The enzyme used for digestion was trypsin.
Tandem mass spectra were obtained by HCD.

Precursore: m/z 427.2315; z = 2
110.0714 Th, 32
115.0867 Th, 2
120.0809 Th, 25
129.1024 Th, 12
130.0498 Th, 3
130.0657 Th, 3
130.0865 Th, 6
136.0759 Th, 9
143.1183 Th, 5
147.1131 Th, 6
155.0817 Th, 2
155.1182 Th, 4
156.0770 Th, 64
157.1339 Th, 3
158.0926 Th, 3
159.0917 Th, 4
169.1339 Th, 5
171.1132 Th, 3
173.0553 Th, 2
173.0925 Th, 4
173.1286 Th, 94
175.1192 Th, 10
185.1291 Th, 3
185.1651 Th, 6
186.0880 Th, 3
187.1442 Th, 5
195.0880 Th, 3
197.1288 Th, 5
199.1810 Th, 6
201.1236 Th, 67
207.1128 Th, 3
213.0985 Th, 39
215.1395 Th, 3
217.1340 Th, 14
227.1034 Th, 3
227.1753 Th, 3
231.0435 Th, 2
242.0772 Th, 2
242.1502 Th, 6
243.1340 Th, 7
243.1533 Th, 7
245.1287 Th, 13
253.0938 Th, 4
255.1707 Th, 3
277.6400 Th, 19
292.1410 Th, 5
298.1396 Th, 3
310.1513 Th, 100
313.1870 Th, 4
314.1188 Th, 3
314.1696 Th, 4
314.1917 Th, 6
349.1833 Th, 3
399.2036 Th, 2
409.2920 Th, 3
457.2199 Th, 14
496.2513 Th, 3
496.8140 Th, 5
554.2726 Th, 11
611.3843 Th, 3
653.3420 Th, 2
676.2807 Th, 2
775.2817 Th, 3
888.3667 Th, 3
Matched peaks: [(156.08, "y1"), (213.10, "y2"), (310.15, "y3"), (457.22, "y4"), (554.27, "y5"), (277.64, "y5++"), (653.34, "y6"), (201.12, "b2"), (195.09, "y2-H2O"), (292.14, "y3-H2O"), (173.13, "a2"), (155.08, "PG internal"), (169.13, "VP-CO internal"), (197.13, "VP internal"), (217.13, "PF-CO internal"), (245.13, "PF internal"), (399.20, "PFPG internal"), (110.07, "immonium H"), (120.08, "immonium F")]
Likeliest peptide: SLVPFPGH
Match confidence: very strong
Not ruled out: -
Formula: C41H60N10O10; Theoretical neutral mass: 852.4494 Da; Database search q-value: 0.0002; Neutral mass: 852.448 Da; Peptide ends: one end was not made by the enzyme